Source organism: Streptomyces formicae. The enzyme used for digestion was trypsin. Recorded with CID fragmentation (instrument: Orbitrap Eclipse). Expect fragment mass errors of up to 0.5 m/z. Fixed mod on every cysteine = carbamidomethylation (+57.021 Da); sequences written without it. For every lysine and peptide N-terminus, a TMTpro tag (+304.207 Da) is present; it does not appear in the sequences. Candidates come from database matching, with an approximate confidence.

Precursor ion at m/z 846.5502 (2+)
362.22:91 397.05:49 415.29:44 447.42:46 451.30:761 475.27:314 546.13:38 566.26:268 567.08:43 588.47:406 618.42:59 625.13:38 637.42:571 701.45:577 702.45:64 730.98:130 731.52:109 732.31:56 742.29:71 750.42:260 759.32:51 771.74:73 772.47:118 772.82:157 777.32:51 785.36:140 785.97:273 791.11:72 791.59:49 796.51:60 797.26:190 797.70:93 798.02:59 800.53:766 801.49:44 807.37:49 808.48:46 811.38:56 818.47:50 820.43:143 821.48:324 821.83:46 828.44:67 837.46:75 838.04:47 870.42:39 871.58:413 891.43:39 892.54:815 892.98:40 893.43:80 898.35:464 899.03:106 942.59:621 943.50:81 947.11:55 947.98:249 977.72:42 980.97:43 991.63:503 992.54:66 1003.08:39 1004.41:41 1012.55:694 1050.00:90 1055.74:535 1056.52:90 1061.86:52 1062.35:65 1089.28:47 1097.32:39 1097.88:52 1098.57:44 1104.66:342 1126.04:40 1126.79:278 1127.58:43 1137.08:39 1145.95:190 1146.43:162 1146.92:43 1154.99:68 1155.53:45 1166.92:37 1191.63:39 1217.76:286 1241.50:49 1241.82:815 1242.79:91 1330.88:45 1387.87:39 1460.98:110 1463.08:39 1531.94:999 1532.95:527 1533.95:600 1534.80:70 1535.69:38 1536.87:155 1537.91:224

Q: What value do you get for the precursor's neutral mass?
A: Result 1691.086 Da; calc: (m/z − 1.00728) × 2.

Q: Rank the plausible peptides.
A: GLLLVAALADK, probability 99%

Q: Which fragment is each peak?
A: 362.22 b1 | 451.30 y1 | 475.27 b2 | 566.26 y2 | 567.08 y2 isotope | 588.47 b3 | 637.42 y3 | 701.45 b4 | 702.45 b4 isotope | 750.42 y4 | 800.53 b5 | 801.49 b5 isotope | 821.48 y5 | 871.58 b6 | 892.54 y6 | 942.59 b7 | 943.50 b7 isotope | 991.63 y7 | 992.54 y7 isotope | 1055.74 b8 | 1104.66 y8 | 1126.79 b9 | 1217.76 y9 | 1241.82 b10 | 1242.79 b10 isotope | 1330.88 y10

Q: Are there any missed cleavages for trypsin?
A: There are none.